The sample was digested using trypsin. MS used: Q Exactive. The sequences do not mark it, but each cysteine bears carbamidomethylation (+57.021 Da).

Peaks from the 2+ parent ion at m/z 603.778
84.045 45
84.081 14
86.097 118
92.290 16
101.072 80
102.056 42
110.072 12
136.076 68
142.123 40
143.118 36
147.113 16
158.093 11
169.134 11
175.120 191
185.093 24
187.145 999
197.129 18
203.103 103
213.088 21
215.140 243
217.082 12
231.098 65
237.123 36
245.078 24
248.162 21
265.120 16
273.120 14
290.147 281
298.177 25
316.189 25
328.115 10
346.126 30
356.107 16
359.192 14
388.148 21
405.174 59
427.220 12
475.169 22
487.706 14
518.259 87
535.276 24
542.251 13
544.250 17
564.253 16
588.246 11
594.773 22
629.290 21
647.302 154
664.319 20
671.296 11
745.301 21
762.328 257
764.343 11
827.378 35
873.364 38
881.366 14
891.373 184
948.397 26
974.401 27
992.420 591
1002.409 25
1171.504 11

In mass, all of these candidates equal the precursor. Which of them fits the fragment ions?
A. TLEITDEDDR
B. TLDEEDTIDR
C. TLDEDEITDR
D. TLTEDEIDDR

Answer D: TLTEDEIDDR.

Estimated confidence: 0.99
Peak identities: 84.045 is immonium E-H2O; 86.097 is immonium L/I; 102.056 is immonium E; 158.093 is y1-NH3; 175.120 is y1; 187.145 is a2; 197.129 is b2-H2O; 203.103 is int(TE-CO); 213.088 is int(TE-H2O); 215.140 is b2; 217.082 is int(ED-CO); 231.098 is int(TE); 245.078 is int(ED); 273.120 is y2-NH3; 290.147 is y2; 298.177 is b3-H2O; 316.189 is b3; 328.115 is int(TED-H2O); 346.126 is int(TED); 388.148 is y3-NH3; 405.174 is y3; 427.220 is b4-H2O; 475.169 is int(TEDE); 487.706 is y8-H2O++; 518.259 is y4; 542.251 is b5-H2O; 544.250 is y9-H2O++; 594.773 is precursor-H2O++; 629.290 is y5-H2O; 647.302 is y5; 671.296 is b6-H2O; 745.301 is y6-NH3; 762.328 is y6; 873.364 is y7-H2O; 891.373 is y7; 974.401 is y8-H2O; 992.420 is y8
Probable co-eluting peptide: TYGQTSNEVYESAETK/3 at m/z 602.94, with 147.113 is y1; 248.162 is y2; 265.120 is b2; 535.276 is y5; 664.319 is y6; 827.378 is y7; 881.366 is b8